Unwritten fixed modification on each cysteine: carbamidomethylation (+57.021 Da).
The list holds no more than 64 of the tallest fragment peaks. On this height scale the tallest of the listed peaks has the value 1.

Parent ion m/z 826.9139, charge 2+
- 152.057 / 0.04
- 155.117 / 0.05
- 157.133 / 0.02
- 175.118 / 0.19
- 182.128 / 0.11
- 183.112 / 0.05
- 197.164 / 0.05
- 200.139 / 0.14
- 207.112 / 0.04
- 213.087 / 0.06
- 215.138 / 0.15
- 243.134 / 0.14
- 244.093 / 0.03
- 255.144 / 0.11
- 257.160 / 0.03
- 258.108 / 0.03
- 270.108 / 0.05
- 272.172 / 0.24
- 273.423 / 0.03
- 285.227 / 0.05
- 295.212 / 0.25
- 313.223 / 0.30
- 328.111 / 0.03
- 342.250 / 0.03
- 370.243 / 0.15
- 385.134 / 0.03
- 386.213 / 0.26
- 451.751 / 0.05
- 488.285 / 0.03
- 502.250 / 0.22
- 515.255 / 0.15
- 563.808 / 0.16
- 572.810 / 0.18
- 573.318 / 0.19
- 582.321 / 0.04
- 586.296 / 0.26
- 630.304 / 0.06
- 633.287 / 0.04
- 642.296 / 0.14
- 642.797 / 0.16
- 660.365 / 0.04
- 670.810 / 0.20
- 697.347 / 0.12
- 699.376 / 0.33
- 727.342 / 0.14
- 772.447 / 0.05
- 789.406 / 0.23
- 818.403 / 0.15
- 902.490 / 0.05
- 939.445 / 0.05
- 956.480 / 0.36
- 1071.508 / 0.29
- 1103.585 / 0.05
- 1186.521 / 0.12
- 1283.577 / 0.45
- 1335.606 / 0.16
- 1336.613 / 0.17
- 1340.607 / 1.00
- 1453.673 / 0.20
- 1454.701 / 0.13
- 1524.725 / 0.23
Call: KAIGPDDQELAENPR
Posterior probability: 0.99
Other candidates: none in contention
Chemical formula: C69H113N21O26; Mass error: -2.0 ppm; Backbone bonds with an ion: 13 of 14; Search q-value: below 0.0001; Precursor neutral mass: 1651.813 Da; Residues the ladder does not order: Q8-E9
Interpreted peaks:
- 152.057 / 0.04 n/a
- 155.117 / 0.05 n/a
- 157.133 / 0.02 n/a
- 175.118 / 0.19 y1+
- 182.128 / 0.11 b2-H2O+
- 183.112 / 0.05 b2-NH3+
- 197.164 / 0.05 n/a
- 200.139 / 0.14 b2+
- 207.112 / 0.04 n/a
- 213.087 / 0.06 internal PD
- 215.138 / 0.15 internal EL-CO
- 243.134 / 0.14 internal EL
- 244.093 / 0.03 internal DQ
- 255.144 / 0.11 y2-NH3+
- 257.160 / 0.03 n/a
- 258.108 / 0.03 internal QE
- 270.108 / 0.05 internal GPD
- 272.172 / 0.24 y2+
- 273.423 / 0.03 n/a
- 285.227 / 0.05 a3+
- 295.212 / 0.25 b3-H2O+
- 313.223 / 0.30 b3+
- 328.111 / 0.03 internal PDD
- 342.250 / 0.03 a4+
- 370.243 / 0.15 b4+
- 385.134 / 0.03 internal GPDD
- 386.213 / 0.26 y3+
- 451.751 / 0.05 n/a
- 488.285 / 0.03 n/a
- 502.250 / 0.22 n/a
- 515.255 / 0.15 y4+
- 563.808 / 0.16 n/a
- 572.810 / 0.18 n/a
- 573.318 / 0.19 n/a
- 582.321 / 0.04 b6+
- 586.296 / 0.26 y5+
- 630.304 / 0.06 n/a
- 633.287 / 0.04 y11-H2O++
- 642.296 / 0.14 y11++
- 642.797 / 0.16 y11++ iso1
- 660.365 / 0.04 n/a
- 670.810 / 0.20 y12++
- 697.347 / 0.12 b7+
- 699.376 / 0.33 y6+
- 727.342 / 0.14 y13++
- 772.447 / 0.05 n/a
- 789.406 / 0.23 n/a
- 818.403 / 0.15 p-NH3++
- 902.490 / 0.05 n/a
- 939.445 / 0.05 y8-NH3+
- 956.480 / 0.36 y8+
- 1071.508 / 0.29 y9+
- 1103.585 / 0.05 n/a
- 1186.521 / 0.12 y10+
- 1283.577 / 0.45 y11+
- 1335.606 / 0.16 n/a
- 1336.613 / 0.17 n/a
- 1340.607 / 1.00 y12+
- 1453.673 / 0.20 y13+
- 1454.701 / 0.13 n/a
- 1524.725 / 0.23 y14+

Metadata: The study's record names Alteromonas macleodii and Ruegeria pomeroyi DSS-3. Sample details: strain: DSS-3; material: cells; medium: acetate. Proteolysis was carried out with trypsin. MS/MS acquired on Orbitrap Fusion.